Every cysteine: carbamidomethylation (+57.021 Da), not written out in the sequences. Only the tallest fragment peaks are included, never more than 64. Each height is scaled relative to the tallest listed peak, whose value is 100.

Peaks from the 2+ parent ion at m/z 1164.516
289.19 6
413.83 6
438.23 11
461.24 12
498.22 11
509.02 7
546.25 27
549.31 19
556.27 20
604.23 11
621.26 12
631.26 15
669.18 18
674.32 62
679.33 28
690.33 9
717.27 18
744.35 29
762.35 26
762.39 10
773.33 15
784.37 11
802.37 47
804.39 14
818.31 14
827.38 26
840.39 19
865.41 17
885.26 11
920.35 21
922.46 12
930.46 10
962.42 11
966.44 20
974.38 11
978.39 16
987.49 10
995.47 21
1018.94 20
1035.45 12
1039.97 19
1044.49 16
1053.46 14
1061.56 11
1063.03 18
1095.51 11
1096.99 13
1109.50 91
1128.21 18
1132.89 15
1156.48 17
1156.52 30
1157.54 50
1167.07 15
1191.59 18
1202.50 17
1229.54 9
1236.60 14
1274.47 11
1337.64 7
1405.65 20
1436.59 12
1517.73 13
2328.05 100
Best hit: AFEDWLNDDLGSYQGAQENR - very likely
Matched intensity: 29%
Cleavages seen: 6 of 19
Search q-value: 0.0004
Protein match: ADP-ribosylation factor GTPase-activating protein 1 (Arfgap1, Q9EPJ9)
Organism: Mus musculus
Order not shown by the fragments: A1-W5, N7-L10, G11-Y13, G15-A16, Q17-R20
Assigned peaks: 546.25 = y4, 631.26 = b5-H2O, 674.32 = y6, 744.35 = b6-H2O, 762.35 = b6, 784.37 = y7-H2O, 802.37 = y7, 840.39 = y15^2+, 974.38 = b8-NH3, 1035.45 = y9-NH3, 1109.50 = y10, 1202.50 = b10-NH3

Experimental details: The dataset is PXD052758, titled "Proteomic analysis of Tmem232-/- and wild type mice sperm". Species: Mus musculus. Sample conditions: material: sperm from caudal epididymis; time: 8 weeks old; multiplexed genotypes: Tmem232 knockout and wild type. The protease here was trypsin. Data acquired on timsTOF Pro. Where isotope peaks gave a fragment's charge, it was converted to its singly charged m/z.